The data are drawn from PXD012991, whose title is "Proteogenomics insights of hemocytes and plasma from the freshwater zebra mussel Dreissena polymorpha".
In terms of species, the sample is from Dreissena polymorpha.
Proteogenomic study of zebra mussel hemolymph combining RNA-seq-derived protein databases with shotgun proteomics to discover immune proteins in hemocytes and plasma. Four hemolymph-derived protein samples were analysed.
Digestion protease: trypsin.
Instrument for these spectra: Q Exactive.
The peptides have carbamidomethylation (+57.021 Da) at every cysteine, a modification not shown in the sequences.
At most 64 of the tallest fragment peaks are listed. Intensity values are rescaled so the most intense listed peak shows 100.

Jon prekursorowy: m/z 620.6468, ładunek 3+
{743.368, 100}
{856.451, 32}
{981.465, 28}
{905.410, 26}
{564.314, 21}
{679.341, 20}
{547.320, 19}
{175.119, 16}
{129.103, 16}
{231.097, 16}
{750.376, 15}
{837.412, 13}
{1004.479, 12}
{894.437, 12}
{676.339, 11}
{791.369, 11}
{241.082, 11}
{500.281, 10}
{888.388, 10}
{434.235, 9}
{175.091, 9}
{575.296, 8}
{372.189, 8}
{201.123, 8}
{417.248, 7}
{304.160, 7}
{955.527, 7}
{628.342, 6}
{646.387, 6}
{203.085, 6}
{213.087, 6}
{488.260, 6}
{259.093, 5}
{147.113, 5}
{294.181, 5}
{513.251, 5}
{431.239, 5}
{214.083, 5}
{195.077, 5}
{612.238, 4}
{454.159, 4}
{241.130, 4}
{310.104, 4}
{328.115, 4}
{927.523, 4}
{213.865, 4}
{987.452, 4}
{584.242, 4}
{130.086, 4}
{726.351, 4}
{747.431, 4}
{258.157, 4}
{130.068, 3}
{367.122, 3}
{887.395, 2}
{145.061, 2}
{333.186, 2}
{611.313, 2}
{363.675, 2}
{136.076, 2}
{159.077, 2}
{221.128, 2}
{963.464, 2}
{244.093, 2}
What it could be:
1) TRLEQDIVNDTSGHFK | 99%
Modifications: none | Precursor error: +0.7 ppm | Bond coverage: 13 of 15 | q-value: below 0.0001 | Protein match: Annexin (DPMN_025094, A0A9D4LQG7) | Order not fixed by the main ion series: T1-R2, L3-E4
Peak assignments:
m/z 147.113: y1
m/z 294.181: y2
m/z 431.239: y3
m/z 488.260: y4
m/z 575.296: y5
m/z 676.339: y6
m/z 791.369: y7
m/z 905.410: y8
m/z 1004.479: y9
m/z 258.157: b2
m/z 500.281: b4
m/z 628.342: b5
m/z 743.368: b6
m/z 372.189: b6²⁺
m/z 856.451: b7
m/z 955.527: b8
m/z 129.103: y1-H2O
m/z 130.086: y1-NH3
m/z 887.395: y8-H2O
m/z 888.388: y8-NH3
m/z 987.452: y9-NH3
m/z 241.130: b2-NH3
m/z 611.313: b5-NH3
m/z 726.351: b6-NH3
m/z 363.675: b6-NH3²⁺
m/z 927.523: a8
m/z 145.061: int SG
m/z 244.093: int QD